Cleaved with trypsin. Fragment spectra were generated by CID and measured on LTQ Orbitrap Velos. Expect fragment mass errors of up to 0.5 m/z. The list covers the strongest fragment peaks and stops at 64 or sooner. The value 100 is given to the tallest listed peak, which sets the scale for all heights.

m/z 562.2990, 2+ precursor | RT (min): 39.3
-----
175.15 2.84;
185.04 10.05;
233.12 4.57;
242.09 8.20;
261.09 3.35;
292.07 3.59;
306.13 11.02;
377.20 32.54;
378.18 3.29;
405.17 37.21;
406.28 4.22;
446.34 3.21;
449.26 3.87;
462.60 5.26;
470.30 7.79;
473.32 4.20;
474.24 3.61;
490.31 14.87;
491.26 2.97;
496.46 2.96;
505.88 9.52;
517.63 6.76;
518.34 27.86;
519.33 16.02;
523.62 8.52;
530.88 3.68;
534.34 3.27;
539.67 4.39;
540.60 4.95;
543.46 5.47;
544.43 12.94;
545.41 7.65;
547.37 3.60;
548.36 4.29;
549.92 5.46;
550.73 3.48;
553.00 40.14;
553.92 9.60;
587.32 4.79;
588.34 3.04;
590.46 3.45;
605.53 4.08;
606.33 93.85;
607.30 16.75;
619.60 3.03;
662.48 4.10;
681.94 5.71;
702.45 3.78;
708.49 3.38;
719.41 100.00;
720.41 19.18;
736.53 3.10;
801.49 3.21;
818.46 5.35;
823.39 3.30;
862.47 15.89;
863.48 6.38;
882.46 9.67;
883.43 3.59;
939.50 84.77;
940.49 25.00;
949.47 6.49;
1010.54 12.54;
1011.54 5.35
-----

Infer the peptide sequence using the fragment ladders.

The precursor is at m/z 562.2990, its charge is 2+, and its neutral mass is 1122.583 Da.

y series, C-terminal residue first, counted from water plus a proton (19.018):
y1 175.15: +156.13 = R
y2 306.13: +130.98 = M
y4 519.33: +213.20 = a gap that may be G + R, or N + V (this step gives no order)
y5 606.33: +87.00 = S
y6 719.41: +113.08 = L/I
y7 882.46: +163.05 = Y
y8 939.50: +57.04 = G
y9 1010.54: +71.04 = A
The gap from the last y ion to the whole peptide (MH+) is 113.05, which corresponds to L/I

The b series is read from the N-terminus and starts from a proton (1.007):
b2 185.04: +184.03 = a gap that may be A + L/I, or P + S (this step gives no order)
b3 242.09: +57.05 = G
b5 518.34: +276.25 = a gap that may be E + F, or E + M(+15.99), or L/I + Y (this step gives no order)
b? 818.46: +300.12 = a gap that may be H + Y, or N + W (this step gives no order)
b? 949.47: +131.01 = M
The last b ion falls 156.11 short of MH+ minus water, which corresponds to R

That gives LAGYLS<gap 213.20>MR; these steps do not settle the rest. Each L may be isoleucine.

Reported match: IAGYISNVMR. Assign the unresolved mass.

NV accounts for the 213.20 gap (calc. 213.111).
Peptide mass: 1122.586 Da (calculated).

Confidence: secure, 99%
Ion assignments: 719.41 = y6, 606.33 = y5, 939.50 = y8, 553.00 = parent-18^2, 405.17 = y3 or b4, 377.20 = a4, 518.34 = b5, 940.49 = y8 M+1, 720.41 = y6 M+1, 607.30 = y5 M+1, 519.33 = y4, 490.31 = a5, 1010.54 = y9, 306.13 = y2, 185.04 = b2, 882.46 = y7, 505.88 = y9^2, 242.09 = b3, 470.30 = y8^2, 949.47 = b9, 818.46 = b8, 1011.54 = y9 M+1, 587.32 = b6-18, 883.43 = y7 M+1, 801.49 = b8-17, 175.15 = y1